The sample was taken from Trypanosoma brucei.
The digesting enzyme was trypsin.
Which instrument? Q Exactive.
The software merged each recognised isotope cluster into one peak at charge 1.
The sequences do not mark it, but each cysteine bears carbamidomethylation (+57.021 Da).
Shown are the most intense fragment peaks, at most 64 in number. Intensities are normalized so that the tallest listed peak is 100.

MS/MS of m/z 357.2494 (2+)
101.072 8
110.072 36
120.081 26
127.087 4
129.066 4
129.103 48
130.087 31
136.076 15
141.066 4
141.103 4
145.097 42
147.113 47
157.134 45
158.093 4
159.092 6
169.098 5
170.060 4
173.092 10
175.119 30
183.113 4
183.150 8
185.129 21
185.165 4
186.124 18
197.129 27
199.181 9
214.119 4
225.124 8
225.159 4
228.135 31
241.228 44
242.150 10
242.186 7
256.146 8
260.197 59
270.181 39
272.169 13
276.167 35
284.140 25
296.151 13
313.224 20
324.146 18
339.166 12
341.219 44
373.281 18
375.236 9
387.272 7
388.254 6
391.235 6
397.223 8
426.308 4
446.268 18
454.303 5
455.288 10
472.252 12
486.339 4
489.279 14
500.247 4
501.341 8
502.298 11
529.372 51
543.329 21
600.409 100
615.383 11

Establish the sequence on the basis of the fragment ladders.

The precursor has m/z 357.2494 and charge 2+, which gives a neutral mass of 712.484 Da.

From a start of water plus a proton (19.018), the y ions read from the C-terminal end:
y1 147.113: +128.095 = K
y2 260.197: +113.084 = L/I
y3 373.281: +113.084 = L/I
y 529.372: +156.091 = tentatively R, or G + V, order unknown
y 600.409: +71.037 = A
Final y -> MH+: 113.08 = L/I

From the N-terminus, the b series, with one proton (1.007) as its origin:
b2 185.129: +184.122 = tentatively A + L/I, order unknown
b3 242.150: +57.021 = G
b4 341.219: +99.069 = V
b5 454.303: +113.084 = L/I
Last b ion to MH+ minus water: 241.18 = tentatively K + L/I, order unknown

This spectrum was matched to IAGVIIK, which has a computed mass of 712.485 Da. The masses do not tell L from I, so that choice is not read from the ladders.

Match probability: 0.99
Assignments: 600.409 (y6); 260.197 (y2); 529.372 (y5); 129.103 (y1-18); 147.113 (y1); 157.134 (a2); 341.219 (b4); 270.181 (int(GVI)); 228.135 (int(AGV)); 130.087 (y1-17); 185.129 (b2); 313.224 (a4); 373.281 (y3); 242.150 (b3); 242.186 (y2-18); 454.303 (b5); 426.308 (a5)